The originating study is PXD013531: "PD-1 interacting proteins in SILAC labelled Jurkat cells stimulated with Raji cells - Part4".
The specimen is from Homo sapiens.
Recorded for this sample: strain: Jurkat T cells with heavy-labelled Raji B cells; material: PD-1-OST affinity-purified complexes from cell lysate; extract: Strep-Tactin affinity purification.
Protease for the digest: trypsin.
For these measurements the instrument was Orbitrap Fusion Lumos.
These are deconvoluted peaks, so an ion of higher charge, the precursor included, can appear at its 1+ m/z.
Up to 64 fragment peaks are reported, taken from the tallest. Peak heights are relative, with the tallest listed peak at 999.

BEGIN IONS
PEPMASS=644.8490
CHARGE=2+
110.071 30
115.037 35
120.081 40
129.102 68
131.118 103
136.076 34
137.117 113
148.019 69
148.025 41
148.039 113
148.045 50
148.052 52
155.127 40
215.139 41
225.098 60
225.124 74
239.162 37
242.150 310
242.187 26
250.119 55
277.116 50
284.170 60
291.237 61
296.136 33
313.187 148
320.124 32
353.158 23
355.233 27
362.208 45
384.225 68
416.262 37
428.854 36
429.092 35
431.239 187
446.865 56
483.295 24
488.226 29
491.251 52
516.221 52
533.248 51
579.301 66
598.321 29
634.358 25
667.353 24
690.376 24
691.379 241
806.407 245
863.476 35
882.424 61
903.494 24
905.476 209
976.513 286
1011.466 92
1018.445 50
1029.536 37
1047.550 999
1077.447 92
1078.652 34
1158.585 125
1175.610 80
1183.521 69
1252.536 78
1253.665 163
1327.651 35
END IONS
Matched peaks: 155.127 -> y1 +K(+8); 291.237 -> y2 +K(+8); 634.358 -> y5 +PMD; 691.379 -> y6 +G; 806.407 -> y7 +D; 905.476 -> y8 +V; 976.513 -> y9 +A; 1047.550 -> y10 +A; 1175.610 -> y11 +Q; 242.150 -> b2 +LQ; 313.187 -> b3 +A; 384.225 -> b4 +A; 483.295 -> b5 +V; 598.321 -> b6 +D; 137.117 -> y1-H2O; 1029.536 -> y10-H2O; 1158.585 -> y11-NH3; 579.301 -> y11-H2O²⁺; 225.124 -> b2-NH3
Putative IDs:
  LQAAVDGPMDK(+8)K(+8) (0.99)
Mods: a heavy SILAC label on K11 and a heavy SILAC label on K12
Chemical formula: C42[13C]12H93N11[15N]4O18S
Mass error: +0.5 ppm
Explained intensity: 57%
Bond coverage: 9 of 11
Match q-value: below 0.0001
Neutral mass: 1287.683 Da
Order not shown by the fragments: P8-D10